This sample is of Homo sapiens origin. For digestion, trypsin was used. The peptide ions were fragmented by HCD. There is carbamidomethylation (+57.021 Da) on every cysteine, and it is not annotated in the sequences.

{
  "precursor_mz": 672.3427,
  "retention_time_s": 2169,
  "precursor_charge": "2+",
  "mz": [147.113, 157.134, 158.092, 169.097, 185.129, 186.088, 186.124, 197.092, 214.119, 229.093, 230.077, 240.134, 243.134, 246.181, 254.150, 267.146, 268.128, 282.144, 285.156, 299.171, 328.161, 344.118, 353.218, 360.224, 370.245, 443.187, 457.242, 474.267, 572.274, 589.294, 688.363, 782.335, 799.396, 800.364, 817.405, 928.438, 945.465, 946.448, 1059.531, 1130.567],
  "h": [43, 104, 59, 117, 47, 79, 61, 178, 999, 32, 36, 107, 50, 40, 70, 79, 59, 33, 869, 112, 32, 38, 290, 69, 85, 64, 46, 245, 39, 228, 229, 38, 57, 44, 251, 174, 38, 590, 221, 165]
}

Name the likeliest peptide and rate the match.
  VNAIEEVN[+0.9840]NNVK | firm, 98%

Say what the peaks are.
147.113 is y1, 157.134 is int. AI-CO, 158.092 is int. NA-CO, 185.129 is int. AI, 186.088 is int. NA, 186.124 is a2, 197.092 is b2-NH3, 214.119 is b2, 229.093 is int. NN, 230.077 is int. N[+0.9840]N, 243.134 is int. IE, 246.181 is y2, 267.146 is b3-H2O, 268.128 is b3-NH3, 285.156 is b3, 299.171 is int. NAI, 328.161 is int. NNV, 344.118 is int. N[+0.9840]NN, 360.224 is y3, 443.187 is int. VN[+0.9840]NN, 457.242 is y4-NH3, 474.267 is y4, 589.294 is y5, 688.363 is y6, 799.396 is y7-H2O, 817.405 is y7, 928.438 is y8-H2O, 946.448 is y8, 1059.531 is y9, 1130.567 is y10